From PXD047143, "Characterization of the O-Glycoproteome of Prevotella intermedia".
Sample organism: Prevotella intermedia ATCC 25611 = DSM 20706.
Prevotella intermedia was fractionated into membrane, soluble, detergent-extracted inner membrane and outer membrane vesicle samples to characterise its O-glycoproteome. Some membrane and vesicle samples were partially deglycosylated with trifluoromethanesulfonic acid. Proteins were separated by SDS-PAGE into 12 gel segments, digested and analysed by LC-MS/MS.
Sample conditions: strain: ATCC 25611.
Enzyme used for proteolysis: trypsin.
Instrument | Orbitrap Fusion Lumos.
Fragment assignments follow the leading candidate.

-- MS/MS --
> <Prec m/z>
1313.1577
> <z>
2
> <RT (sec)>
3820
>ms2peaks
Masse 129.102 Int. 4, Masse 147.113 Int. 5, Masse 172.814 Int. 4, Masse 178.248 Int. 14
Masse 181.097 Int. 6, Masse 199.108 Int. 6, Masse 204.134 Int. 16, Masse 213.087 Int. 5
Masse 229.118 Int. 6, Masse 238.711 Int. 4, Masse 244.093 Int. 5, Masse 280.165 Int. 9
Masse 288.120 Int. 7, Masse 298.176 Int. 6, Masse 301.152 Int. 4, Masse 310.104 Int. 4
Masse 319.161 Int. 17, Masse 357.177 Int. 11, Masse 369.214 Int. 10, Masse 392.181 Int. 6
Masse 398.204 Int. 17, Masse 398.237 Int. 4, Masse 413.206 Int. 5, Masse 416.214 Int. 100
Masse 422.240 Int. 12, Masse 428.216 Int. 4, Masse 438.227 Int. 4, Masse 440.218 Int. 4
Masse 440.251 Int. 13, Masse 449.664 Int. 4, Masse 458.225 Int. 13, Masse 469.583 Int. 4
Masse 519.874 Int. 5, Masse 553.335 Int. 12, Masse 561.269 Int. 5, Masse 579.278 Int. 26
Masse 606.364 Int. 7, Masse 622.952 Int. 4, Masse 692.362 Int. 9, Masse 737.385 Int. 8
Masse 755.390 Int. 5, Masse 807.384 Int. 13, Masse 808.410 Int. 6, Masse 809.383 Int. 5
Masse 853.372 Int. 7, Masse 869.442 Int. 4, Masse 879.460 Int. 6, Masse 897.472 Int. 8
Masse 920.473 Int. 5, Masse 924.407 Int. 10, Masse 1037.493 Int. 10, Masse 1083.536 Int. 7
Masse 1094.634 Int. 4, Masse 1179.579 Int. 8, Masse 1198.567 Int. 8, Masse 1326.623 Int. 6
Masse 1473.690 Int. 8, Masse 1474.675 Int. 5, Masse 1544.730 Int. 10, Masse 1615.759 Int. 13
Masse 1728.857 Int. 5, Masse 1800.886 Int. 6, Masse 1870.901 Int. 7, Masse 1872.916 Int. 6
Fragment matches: y1 147.113, y2 204.134, y3 319.161, y4 416.214, y5 579.278, y6 692.362, y7 807.384, y8 920.473, y9 1083.536, y10 1198.567, y11 1326.623, y12 1473.690, y13 1544.730, y14 1615.759, y15 1728.857, b2 229.118, b3 357.177, b4 458.225, b7 755.390, b9 897.472, y1-H2O 129.102, y3-H2O 301.152, y4-H2O 398.204, b4-H2O 440.218, b7-H2O 737.385, b9-H2O 879.460, TP-H2O internal 181.097, TP internal 199.108, PN(+0.98) internal 213.087, DQ internal 244.093, PTV-H2O internal 280.165, PTV internal 298.176, PTVA internal 369.214, DYL internal 392.181, QTPT internal 428.216, PTVAA internal 440.251, PTVAAI internal 553.335
Ranked matches:
  LDQTPTVAAIAAFQDYLDLYPN(+0.98)GK (prob. 0.99)
Elemental formula: C120H181N27O39; Calculated monoisotopic mass: 2624.3010 Da; Mass error: -0.1 ppm; Share of listed intensity explained: 71%; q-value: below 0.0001; Measured neutral mass: 2624.301 Da; Stretches of unproven order: L1-D2, P5-V7